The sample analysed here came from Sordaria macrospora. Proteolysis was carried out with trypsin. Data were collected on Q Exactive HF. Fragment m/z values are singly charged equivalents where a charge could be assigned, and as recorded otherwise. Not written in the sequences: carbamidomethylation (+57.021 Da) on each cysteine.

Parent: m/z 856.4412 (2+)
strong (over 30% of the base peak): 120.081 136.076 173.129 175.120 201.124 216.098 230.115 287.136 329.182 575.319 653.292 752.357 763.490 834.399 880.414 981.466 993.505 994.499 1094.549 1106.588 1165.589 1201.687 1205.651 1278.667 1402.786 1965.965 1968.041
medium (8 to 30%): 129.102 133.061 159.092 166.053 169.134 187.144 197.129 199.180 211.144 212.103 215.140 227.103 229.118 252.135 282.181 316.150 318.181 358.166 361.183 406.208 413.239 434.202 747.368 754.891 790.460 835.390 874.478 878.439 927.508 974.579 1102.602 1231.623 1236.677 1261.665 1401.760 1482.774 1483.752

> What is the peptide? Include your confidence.
TQGFLALFSGDTGEIR (very likely, 90%)

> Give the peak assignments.
175.120 y1, 575.319 y5, 747.368 y7, 834.399 y8, 981.466 y9, 1094.549 y10, 1165.589 y11, 1278.667 y12, 1482.774 y14, 230.115 b2, 287.136 b3, 434.202 b4, 212.103 b2-H2O, 406.208 a4, 318.181 internal GFL, 120.081 immonium F